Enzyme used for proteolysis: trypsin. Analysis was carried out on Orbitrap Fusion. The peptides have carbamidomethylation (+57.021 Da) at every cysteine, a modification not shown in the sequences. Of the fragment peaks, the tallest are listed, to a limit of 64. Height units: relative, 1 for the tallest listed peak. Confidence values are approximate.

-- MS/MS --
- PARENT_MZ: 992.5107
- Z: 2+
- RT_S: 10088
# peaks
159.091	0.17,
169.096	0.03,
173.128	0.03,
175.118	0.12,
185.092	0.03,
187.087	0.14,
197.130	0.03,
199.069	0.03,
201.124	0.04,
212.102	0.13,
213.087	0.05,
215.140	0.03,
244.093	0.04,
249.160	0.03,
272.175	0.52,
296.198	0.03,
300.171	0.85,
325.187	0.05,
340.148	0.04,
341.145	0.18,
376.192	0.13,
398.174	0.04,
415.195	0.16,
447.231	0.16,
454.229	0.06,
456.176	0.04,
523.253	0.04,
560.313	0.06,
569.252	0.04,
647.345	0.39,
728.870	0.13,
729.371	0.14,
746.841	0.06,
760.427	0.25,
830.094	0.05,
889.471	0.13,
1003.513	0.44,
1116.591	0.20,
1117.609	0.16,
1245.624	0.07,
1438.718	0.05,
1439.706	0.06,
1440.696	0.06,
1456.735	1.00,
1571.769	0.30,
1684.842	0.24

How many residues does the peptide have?
17 amino acid residues.

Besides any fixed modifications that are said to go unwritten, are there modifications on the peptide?
Modifications to report: none.

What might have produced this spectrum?
IWLDPNEINEISLANSR
How sure: 0.99

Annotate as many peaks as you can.
159.09: Imm-W; 173.13: int(IS-CO); 175.12: y1; 185.09: int(DP-CO); 201.12: int(IS); 212.10: int(PN); 213.09: int(DP); 244.09: int(NE); 272.18: a2; 300.17: b2; 341.15: int(PNE); 376.19: y3; 415.20: int(WLD); 447.23: y4; 454.23: int(PNEI); 560.31: y5; 647.35: y6; 728.87: y13++; 729.37: y13++ 13C; 760.43: y7; 889.47: y8; 1003.51: y9; 1116.59: y10; 1438.72: y13-H2O; 1439.71: y13-NH3; 1456.74: y13; 1571.77: y14; 1684.84: y15

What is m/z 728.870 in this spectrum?
It is y13++ at m/z 728.870: the last 13 residues (PNEINEISLANSR), charge 2+.